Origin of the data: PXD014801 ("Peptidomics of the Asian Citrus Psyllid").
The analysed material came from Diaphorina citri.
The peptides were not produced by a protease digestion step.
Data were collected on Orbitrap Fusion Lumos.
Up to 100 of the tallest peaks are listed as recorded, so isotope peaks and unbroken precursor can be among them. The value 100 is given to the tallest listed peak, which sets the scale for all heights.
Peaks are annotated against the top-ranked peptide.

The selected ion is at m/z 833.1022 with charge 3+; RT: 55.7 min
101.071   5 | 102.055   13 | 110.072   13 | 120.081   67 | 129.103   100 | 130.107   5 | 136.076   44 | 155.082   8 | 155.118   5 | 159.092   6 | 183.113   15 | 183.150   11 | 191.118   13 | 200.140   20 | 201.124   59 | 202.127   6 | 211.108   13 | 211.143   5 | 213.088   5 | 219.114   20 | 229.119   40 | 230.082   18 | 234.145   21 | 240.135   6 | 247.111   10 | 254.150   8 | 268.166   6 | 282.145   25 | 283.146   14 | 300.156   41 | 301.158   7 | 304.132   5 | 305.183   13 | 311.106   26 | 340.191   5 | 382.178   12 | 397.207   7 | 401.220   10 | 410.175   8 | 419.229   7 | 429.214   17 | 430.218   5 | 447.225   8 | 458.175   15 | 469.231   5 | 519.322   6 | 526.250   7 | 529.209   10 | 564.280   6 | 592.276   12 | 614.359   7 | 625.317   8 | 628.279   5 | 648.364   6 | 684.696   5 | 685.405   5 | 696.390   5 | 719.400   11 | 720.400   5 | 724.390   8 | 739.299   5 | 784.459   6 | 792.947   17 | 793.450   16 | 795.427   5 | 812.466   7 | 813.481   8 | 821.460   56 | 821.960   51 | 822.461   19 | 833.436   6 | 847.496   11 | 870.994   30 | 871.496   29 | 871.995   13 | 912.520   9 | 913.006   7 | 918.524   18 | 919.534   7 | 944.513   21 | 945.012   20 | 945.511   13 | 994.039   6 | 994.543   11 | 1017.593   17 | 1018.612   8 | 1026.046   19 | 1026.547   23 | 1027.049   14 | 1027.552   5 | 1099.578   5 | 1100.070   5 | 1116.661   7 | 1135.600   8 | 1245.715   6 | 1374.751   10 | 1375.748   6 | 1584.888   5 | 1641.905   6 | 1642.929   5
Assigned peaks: y2 +KS = 234.145, y3 +A = 305.183, y5 +TL = 519.322, y6 +E = 648.364, y7 +A = 719.400, y8 +K = 847.496, y9 +A = 918.524, y10 +V = 1017.593, y11 +V = 1116.661, y12 +E = 1245.715, y13 +E = 1374.751, y15 +PI = 1584.888, y15 2+ = 792.947, y16 +G = 1641.905, y16 2+ = 821.460, y17 2+ +V = 870.994, y18 2+ +M(ox) = 944.513, y19 2+ +Y = 1026.046, y20 2+ +F = 1099.578, b2 +EV = 229.119, b3 +A = 300.156, b4 +F = 447.225, y12-H2O 2+ = 614.359, y19-CH4SO 2+ = 994.039, b2-H2O = 211.108, b3-H2O = 282.145, b4-H2O = 429.214, b5-H2O = 592.276, a1 = 102.055, a2 = 201.124, a4 = 419.229, internal-GP = 155.082, internal-PI-CO = 183.150, internal-AF-CO = 191.118, internal-AK = 200.140, internal-PI = 211.143, internal-AF = 219.114, internal-M(ox)V = 247.111, internal-VGP = 254.150, internal-GPI = 268.166, internal-M(ox)VG = 304.132, internal-YM(ox) = 311.106, internal-PIE = 340.191, internal-AFY = 382.178, internal-GPIE = 397.207, internal-YM(ox)V = 410.175, internal-FYM(ox) = 458.175, internal-PIEE = 469.231, imm. F = 120.081, imm. Y = 136.076, a2 isotope = 202.127, b3 isotope = 301.158, b4-H2O isotope = 430.218, y7 isotope = 720.400, y15 2+ isotope = 793.450, y16 2+ isotope = 821.960, y16 2+ 2nd isotope = 822.461, y17 2+ isotope = 871.496, y17 2+ 2nd isotope = 871.995, y9 isotope = 919.534, y18 2+ isotope = 945.012, y18 2+ 2nd isotope = 945.511, y19-CH4SO 2+ isotope = 994.543, y19 2+ isotope = 1026.547, y19 2+ 2nd isotope = 1027.049, y19 2+ 3rd isotope = 1027.552, y13 isotope = 1375.748
Matches:
#1 EVAFYM(ox)VGPIEEVVAKAETLAKS - 0.99
Modified residues: oxidation on M6 | Formula: C113H181N25O36S | Calculated mass: 2496.2822 Da | Backbone bonds with an ion: 18 of 22 | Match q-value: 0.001 | Protein: ATP synthase subunit beta (LOC103512041, A0A3Q0J398) | Protein positions: 273-295